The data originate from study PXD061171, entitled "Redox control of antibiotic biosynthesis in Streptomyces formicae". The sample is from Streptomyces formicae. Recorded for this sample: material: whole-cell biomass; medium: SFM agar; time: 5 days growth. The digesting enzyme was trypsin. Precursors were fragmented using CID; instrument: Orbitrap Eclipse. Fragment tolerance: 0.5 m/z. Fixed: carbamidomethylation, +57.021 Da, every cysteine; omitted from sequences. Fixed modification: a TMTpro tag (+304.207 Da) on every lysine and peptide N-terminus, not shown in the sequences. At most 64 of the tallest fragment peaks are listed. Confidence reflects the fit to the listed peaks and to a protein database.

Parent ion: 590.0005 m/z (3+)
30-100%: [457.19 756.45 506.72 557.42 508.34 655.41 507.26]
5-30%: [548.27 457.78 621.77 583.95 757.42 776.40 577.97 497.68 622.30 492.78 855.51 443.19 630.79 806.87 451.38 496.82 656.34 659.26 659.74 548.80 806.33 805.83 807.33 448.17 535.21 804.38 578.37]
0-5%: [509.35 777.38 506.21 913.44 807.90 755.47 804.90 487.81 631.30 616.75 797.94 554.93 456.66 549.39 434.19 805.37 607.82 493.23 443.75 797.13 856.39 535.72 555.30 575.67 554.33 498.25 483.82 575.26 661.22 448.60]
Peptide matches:
1) ENIDHVTFGK (confidence 99%)
Share of listed intensity explained: 70% | Bonds covered: 9 of 9 | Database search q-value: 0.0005 | Neutral mass: 1766.980 Da
Ion assignments: 457.19 [b5²⁺] | 756.45 [y4] | 506.72 [b6²⁺] | 557.42 [b7²⁺] | 508.34 [y2] | 655.41 [y3] | 548.27 [b2] | 621.77 [b8-H2O²⁺] | 583.95 [prec-H2O³⁺] | 757.42 [y4 iso1] | 776.40 [b4] | 855.51 [y5] | 630.79 [b8²⁺] | 451.38 [y1] | 496.82 [y6²⁺] | 656.34 [y3 iso1] | 509.35 [y2 iso1] | 777.38 [b4 iso1] | 913.44 [b5] | 434.19 [b1] | 856.39 [y5 iso1] | 554.33 [y7²⁺]